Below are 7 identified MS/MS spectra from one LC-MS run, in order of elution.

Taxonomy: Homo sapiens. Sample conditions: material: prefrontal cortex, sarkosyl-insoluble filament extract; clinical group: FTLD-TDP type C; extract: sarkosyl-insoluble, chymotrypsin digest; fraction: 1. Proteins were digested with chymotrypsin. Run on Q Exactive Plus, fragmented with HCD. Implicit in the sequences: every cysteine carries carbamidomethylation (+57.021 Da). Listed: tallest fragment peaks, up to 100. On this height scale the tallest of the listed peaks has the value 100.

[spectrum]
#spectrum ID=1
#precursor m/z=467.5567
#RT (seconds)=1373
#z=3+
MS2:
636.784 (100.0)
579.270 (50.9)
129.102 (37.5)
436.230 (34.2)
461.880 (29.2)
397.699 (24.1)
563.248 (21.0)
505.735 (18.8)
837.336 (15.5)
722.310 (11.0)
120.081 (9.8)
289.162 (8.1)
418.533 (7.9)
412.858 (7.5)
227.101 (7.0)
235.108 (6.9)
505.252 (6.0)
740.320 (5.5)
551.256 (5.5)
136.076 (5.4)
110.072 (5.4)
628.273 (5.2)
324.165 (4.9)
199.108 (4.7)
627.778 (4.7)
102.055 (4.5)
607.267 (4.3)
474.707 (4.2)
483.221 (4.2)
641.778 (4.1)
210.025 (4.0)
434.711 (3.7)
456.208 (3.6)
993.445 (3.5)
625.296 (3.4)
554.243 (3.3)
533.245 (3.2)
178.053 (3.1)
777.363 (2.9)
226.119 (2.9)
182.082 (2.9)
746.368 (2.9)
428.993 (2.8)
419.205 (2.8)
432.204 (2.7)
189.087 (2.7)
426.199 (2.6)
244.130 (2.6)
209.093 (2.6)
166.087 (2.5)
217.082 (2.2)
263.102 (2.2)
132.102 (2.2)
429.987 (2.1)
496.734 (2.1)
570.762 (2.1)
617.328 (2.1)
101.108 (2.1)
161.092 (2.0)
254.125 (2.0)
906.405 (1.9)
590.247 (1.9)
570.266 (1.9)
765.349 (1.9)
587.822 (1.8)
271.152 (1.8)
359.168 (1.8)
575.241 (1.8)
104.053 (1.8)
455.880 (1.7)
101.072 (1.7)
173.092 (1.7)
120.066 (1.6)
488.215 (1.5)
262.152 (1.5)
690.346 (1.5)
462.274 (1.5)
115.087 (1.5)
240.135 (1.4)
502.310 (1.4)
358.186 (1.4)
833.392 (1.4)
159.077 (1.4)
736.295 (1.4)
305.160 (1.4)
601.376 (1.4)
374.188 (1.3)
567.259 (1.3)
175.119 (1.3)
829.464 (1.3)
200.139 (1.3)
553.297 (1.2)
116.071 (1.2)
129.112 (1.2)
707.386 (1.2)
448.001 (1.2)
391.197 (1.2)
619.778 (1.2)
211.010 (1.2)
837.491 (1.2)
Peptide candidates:
1) KDFSESRN[+0.9840]NRF (very strong)
Elemental formula: C59H89N19O21
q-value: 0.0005
Protein's organism: Homo sapiens
Residues whose order the peaks leave open: S4-E5, S6-R7, N9-R10
Peak labels: 636.784 y10^2 | 579.270 y9^2 | 436.230 y3 | 461.880 parent-17^3 | 397.699 y6^2 | 505.735 y8^2 | 120.081 immonium F | 227.101 b2-17 | 235.108 internal FS | 551.256 y4 | 628.273 y10-17^2 | 627.778 y10-18^2 | 102.055 immonium E | 607.267 b5 | 474.707 b8-17^2 | 483.221 b8^2 | 993.445 y8-17 | 533.245 y4-18 | 777.363 y6-17 | 226.119 b2-18 | 419.205 y3-17 | 189.087 internal SE-28 | 244.130 b2 | 166.087 y1 | 217.082 internal SE | 263.102 internal DF | 496.734 y8-18^2 | 570.762 y9-17^2 | 101.108 a1 | 906.405 y7-17 | 590.247 b5-17 | 570.266 y9-18^2 | 271.152 internal NR | 359.168 internal SRN[+0.9840] | 305.160 y2-17 | 129.112 immonium R | 391.197 b3

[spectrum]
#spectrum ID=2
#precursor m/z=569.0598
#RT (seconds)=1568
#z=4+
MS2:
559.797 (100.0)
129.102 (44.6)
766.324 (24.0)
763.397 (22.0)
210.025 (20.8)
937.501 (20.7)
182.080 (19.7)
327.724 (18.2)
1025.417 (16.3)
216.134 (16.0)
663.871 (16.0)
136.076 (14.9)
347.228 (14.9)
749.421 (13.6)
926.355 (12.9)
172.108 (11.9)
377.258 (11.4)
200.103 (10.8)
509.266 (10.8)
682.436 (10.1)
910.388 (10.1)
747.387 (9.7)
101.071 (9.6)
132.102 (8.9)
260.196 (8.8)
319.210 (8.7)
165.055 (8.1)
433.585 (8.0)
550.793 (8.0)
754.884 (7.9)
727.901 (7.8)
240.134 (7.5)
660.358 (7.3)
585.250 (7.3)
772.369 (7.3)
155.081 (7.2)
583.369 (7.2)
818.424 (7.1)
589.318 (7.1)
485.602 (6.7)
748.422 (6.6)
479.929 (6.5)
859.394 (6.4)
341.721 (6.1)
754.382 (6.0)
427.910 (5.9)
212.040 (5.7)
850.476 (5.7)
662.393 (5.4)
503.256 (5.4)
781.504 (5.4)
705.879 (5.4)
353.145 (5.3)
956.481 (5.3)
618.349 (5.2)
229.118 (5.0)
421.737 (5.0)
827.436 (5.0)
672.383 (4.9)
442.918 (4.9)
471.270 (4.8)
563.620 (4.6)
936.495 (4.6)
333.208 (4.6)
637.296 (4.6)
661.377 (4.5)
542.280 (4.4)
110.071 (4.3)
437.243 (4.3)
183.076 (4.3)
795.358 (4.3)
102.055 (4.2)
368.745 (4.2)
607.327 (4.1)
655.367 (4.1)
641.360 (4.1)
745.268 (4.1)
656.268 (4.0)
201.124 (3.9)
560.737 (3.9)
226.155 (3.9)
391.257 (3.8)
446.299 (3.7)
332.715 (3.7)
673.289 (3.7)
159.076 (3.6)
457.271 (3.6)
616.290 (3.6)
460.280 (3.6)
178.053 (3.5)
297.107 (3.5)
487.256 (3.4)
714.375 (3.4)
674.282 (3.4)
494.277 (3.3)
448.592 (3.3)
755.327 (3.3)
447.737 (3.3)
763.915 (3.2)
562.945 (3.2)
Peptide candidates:
1) KEKQKQKEEGLQASAEKAEL as its M+1 isotope (strong)
Elemental formula: C96H166N28O35
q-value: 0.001
Protein's organism: Homo sapiens
Residues whose order the peaks leave open: K1-G10, K17-E19
Peak labels: 663.871 b11^2 | 747.387 y7 | 101.071 immonium Q | 132.102 y1 | 727.901 b12^2 | 240.134 b2-18 | 660.358 y6 | 818.424 y8 | 589.318 y5 | 485.602 b12^3 | 442.918 b11^3 | 102.055 immonium E | 607.327 b10^2 | 460.280 y4 | 714.375 b19^3

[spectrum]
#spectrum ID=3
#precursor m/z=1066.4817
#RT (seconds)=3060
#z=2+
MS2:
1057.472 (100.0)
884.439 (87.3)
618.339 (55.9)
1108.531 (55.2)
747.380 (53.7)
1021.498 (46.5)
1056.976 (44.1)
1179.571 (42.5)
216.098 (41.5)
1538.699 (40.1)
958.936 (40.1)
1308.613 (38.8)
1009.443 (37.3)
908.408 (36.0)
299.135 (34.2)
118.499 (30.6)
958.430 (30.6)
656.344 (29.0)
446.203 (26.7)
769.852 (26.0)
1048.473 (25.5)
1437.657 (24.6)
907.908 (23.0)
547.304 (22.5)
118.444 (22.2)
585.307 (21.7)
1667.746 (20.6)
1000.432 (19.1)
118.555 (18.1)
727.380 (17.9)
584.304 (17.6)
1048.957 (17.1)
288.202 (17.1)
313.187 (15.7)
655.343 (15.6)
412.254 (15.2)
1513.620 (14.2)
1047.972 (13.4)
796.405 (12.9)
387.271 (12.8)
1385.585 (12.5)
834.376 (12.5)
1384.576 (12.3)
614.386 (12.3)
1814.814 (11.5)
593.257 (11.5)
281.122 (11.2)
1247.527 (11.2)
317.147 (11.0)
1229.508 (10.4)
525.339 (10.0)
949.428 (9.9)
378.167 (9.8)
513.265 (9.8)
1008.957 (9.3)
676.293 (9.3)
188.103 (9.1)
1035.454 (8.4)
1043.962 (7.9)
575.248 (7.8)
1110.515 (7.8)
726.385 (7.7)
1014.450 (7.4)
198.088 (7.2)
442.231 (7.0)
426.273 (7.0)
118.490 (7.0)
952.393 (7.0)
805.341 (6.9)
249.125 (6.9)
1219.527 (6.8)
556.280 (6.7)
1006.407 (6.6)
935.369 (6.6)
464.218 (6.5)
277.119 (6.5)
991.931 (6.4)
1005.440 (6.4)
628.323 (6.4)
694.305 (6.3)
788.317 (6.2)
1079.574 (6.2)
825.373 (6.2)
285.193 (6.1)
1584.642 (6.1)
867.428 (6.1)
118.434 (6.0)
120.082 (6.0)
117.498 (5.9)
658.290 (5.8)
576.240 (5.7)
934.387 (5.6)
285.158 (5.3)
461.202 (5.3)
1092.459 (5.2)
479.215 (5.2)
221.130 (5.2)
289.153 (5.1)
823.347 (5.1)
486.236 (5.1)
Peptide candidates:
1) NTTFETEEASHHEACVRL as its M+1 isotope (very strong)
Elemental formula: C88H135N27O33S
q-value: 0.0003
Protein's organism: Homo sapiens
Residues whose order the peaks leave open: none
Peak labels: 1057.472 parent-17^2 | 884.439 y7 | 618.339 y5 | 1108.531 y9 | 747.380 y6 | 1021.498 y8 | 1056.976 parent-18^2 | 1179.571 y10 | 216.098 b2 | 1538.699 y13 | 958.936 y16^2 iso1 | 1308.613 y11 | 908.408 y15^2 iso1 | 299.135 b3-18 | 958.430 y16^2 | 446.203 b4-18 | 769.852 y13^2 | 1437.657 y12 | 907.908 y15^2 | 547.304 y4 | 1667.746 y14 | 1000.432 b17^2 | 288.202 y2 | 1513.620 b13 | 387.271 y3 | 1385.585 b12 iso1 | 834.376 y14^2 | 1384.576 b12 | 1814.814 y15 | 593.257 b5 | 1247.527 b11 | 317.147 b3 | 1229.508 b11-18 | 949.428 y16-18^2 | 378.167 internal TFE | 1008.957 y17^2 | 676.293 b6-18 | 188.103 a2 | 575.248 b5-18 | 198.088 b2-18 | 952.393 b8 | 805.341 b7-18 | 249.125 internal TF | 1219.527 a11 | 1006.407 b9-17 | 935.369 b8-17 | 464.218 b4 | 277.119 internal FE | 694.305 b6 | 825.373 y14-18^2 | 1584.642 b14 | 120.082 immonium F | 934.387 b8-18 | 1092.459 b10-18 | 479.215 internal TTFE | 221.130 internal TF-28 | 289.153 a3 | 823.347 b7

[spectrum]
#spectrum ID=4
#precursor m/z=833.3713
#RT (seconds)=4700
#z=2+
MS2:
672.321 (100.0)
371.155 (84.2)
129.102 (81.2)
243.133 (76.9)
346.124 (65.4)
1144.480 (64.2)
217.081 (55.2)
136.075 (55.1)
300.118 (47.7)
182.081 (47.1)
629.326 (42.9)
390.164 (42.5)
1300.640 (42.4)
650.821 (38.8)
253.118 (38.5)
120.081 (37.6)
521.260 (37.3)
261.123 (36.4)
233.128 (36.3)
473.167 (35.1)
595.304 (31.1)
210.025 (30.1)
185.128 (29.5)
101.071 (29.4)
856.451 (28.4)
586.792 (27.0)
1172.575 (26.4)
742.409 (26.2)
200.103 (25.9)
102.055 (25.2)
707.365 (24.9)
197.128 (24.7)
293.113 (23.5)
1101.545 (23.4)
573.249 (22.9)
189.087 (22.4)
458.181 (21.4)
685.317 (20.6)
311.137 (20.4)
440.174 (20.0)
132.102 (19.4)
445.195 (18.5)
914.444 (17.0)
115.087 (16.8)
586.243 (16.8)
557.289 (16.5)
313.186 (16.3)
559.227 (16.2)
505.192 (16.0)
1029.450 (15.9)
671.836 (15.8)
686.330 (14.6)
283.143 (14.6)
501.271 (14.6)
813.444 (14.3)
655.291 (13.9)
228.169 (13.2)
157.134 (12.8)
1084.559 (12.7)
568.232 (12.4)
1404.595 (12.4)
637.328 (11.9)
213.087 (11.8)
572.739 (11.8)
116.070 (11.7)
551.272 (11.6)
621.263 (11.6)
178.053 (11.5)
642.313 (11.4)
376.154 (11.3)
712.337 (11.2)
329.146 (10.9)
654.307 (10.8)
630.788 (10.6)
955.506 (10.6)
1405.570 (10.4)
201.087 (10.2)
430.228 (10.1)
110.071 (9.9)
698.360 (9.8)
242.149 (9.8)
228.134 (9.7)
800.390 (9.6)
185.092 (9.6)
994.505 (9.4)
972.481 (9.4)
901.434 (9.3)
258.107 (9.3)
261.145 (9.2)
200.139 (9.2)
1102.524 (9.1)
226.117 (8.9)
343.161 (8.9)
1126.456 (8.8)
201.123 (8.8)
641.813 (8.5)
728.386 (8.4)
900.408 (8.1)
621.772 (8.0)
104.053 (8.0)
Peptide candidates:
1) VKAEEDPMEDPYEL as its M+1 isotope (very strong)
Elemental formula: C72H109N15O28S
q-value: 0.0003
Protein's organism: Homo sapiens
Residues whose order the peaks leave open: V1-K2, A3-E5, P7-M8
Peak labels: 672.321 b6 | 243.133 y2-18 | 1144.480 b10 | 136.075 immonium Y | 390.164 internal PYE | 521.260 y4 | 473.167 internal EDPM | 102.055 immonium E | 132.102 y1 | 557.289 b5 | 505.192 internal EDPY | 1029.450 b9 | 655.291 b6-17 | 228.169 b2 | 1404.595 b12 | 572.739 b10^2 | 621.263 b11^2 | 654.307 b6-18 | 261.145 y2 | 1126.456 b10-18 | 900.408 b8 | 104.053 immonium M

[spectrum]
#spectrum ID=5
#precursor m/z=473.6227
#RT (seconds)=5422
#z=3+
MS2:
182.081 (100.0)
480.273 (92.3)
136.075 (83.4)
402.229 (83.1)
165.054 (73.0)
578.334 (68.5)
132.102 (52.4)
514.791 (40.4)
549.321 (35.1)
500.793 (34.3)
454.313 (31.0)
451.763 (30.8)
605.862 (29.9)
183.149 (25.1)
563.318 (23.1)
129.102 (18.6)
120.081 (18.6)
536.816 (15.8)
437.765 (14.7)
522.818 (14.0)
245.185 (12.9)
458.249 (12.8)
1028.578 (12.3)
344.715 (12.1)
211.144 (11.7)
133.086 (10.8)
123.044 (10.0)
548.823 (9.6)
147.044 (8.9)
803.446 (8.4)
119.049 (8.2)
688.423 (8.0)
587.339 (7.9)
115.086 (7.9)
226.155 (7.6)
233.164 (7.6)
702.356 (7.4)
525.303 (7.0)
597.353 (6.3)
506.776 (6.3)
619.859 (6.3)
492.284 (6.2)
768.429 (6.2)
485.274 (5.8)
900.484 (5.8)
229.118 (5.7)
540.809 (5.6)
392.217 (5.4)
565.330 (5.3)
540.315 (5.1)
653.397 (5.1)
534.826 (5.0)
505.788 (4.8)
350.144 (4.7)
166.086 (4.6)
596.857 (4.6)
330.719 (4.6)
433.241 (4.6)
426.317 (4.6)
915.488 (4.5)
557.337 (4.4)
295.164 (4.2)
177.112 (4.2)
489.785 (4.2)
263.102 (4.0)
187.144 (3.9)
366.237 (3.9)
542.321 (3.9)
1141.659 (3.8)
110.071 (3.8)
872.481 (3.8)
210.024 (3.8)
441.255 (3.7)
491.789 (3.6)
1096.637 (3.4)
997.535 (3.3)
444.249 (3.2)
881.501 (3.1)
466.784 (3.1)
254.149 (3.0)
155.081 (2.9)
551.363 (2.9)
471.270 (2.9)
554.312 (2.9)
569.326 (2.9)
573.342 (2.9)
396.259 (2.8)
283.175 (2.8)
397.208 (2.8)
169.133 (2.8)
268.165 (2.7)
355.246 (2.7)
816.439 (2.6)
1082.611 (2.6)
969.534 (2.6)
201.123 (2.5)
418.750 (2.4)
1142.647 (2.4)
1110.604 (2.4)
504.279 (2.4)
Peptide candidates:
1) RVVVPHDVGLTIL as its M+1 isotope (very strong)
Elemental formula: C65H112N18O17
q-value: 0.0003
Protein's organism: Homo sapiens
Residues whose order the peaks leave open: R1-V3
Peak labels: 480.273 b9^2 | 402.229 b7^2 | 578.334 b11-18^2 | 132.102 y1 | 454.313 b4 | 451.763 b8^2 | 120.081 b2-17^2 | 536.816 b10^2 | 245.185 y2 | 344.715 b6^2 | 803.446 b7 | 688.423 b6 | 587.339 b11^2 | 350.144 internal PHD | 426.317 a4 | 110.071 immonium H | 551.363 b5 | 471.270 b9-18^2 | 355.246 b3

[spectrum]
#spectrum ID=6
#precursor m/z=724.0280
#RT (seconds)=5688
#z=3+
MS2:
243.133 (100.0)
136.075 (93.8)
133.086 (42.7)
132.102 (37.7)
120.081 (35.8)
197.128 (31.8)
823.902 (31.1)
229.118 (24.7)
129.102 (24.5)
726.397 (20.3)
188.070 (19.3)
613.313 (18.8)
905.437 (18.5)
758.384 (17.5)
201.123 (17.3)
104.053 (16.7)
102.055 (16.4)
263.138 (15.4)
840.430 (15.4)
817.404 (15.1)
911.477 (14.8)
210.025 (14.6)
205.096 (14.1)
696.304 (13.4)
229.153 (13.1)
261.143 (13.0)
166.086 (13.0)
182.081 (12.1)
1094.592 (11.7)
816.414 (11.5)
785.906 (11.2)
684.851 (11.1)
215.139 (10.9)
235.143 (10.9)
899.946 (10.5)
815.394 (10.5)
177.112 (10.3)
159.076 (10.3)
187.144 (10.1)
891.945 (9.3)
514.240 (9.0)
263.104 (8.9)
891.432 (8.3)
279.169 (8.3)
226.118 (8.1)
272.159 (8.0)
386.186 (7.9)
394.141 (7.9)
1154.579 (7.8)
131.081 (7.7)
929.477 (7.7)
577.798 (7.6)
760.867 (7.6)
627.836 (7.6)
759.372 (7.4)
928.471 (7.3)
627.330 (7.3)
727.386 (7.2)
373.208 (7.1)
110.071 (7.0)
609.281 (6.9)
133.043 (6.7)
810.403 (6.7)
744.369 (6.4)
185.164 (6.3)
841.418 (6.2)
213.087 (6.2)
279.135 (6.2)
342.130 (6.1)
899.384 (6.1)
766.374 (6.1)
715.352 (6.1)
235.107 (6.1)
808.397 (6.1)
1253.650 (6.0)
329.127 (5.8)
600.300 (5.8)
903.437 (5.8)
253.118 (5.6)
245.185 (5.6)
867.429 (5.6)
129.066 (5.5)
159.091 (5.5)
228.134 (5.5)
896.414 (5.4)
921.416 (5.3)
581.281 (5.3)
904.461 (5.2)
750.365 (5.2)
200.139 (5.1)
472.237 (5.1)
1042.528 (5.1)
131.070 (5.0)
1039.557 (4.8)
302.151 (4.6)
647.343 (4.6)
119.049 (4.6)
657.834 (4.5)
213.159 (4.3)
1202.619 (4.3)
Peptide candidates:
1) AGPCKVINAKDVDFMYVEL as its M+1 isotope (very strong)
Elemental formula: C97H153N23O29S2
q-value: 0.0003
Protein's organism: Homo sapiens
Residues whose order the peaks leave open: A1-G2, C4-K5
Peak labels: 243.133 y2-18 | 136.075 immonium Y | 132.102 y1 | 120.081 immonium F | 823.902 b15^2 | 229.118 internal VE | 726.397 b7 | 613.313 b6 | 905.437 b16^2 | 758.384 b14^2 | 201.123 internal VE-28 | 104.053 immonium M | 102.055 immonium E | 263.138 internal YV | 840.430 b8 | 911.477 b9 | 261.143 y2 | 684.851 b13^2 | 235.143 internal YV-28 | 815.394 b15-17^2 | 514.240 b5 | 226.118 b3 | 386.186 internal PCK | 394.141 internal DFM | 1154.579 b11 | 577.798 b11^2 | 627.836 b12^2 iso1 | 627.330 b12^2 | 133.043 immonium C(cam) | 185.164 internal VI-28 | 1253.650 b12 | 129.066 b2 | 228.134 internal IN | 896.414 b16-18^2 | 200.139 internal AK | 1039.557 b10 | 213.159 internal VI

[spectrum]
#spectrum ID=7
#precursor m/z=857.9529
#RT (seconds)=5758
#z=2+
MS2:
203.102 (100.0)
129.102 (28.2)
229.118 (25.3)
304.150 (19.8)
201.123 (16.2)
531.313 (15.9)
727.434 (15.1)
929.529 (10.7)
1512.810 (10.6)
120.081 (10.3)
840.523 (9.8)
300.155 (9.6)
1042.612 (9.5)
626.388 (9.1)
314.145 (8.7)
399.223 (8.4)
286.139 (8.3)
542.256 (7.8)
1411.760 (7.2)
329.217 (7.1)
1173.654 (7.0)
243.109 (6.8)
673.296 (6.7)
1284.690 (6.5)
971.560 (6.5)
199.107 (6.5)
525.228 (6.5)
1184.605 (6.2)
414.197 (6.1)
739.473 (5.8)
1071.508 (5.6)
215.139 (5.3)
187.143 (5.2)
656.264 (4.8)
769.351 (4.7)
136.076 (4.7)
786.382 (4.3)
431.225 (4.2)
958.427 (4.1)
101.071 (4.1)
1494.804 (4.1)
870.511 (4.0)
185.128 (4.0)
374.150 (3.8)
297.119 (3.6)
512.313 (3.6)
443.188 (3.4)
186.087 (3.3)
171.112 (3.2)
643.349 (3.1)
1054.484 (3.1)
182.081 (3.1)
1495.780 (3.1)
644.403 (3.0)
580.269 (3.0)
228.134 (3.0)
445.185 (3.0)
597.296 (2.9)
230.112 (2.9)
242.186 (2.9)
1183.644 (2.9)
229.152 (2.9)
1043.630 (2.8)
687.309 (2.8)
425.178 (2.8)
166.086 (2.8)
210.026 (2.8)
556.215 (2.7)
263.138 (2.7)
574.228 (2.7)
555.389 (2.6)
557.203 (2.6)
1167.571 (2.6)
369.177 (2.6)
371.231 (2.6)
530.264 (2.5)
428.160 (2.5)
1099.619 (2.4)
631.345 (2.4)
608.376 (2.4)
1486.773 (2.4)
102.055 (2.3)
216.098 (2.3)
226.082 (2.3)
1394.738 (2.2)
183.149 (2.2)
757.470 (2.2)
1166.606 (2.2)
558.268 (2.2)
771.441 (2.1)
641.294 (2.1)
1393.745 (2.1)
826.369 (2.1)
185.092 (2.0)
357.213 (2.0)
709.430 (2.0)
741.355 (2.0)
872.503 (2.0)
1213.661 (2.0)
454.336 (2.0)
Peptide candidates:
1) VEANQMLGDLIKVTPS (very strong)
Elemental formula: C74H127N19O25S
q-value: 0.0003
Protein's organism: Homo sapiens
Termini: one end was not made by the enzyme
Residues whose order the peaks leave open: V1-E2, K12-V13, P15-S16
Peak labels: 203.102 y2 | 229.118 b2 | 304.150 y3 | 201.123 a2 | 531.313 y5 | 929.529 y9 | 1512.810 b14 | 300.155 b3 | 1042.612 y10 | 626.388 y6-18 | 314.145 internal ANQ | 399.223 internal LGDL | 286.139 y3-18 | 542.256 b5 | 1411.760 b13 | 329.217 internal KVT | 1173.654 y11 | 243.109 internal NQ | 673.296 b6 | 1284.690 y12-17 | 199.107 internal TP | 525.228 b5-17 | 1184.605 b11 | 414.197 b4 | 739.473 y7-18 | 1071.508 b10 | 656.264 b6-17 | 769.351 b7-17 | 786.382 b7 | 958.427 b9 | 101.071 immonium Q | 1494.804 b14-18 | 374.150 internal NQM | 443.188 internal EANQ | 186.087 internal AN | 171.112 internal LG | 1054.484 b10-17 | 1495.780 b14-17 | 445.185 internal ANQM | 242.186 internal IK | 1167.571 b11-17 | 102.055 immonium E | 1394.738 b13-17 | 1393.745 b13-18 | 826.369 b8-17 | 185.092 y2-18 | 872.503 y8 | 454.336 internal LIKV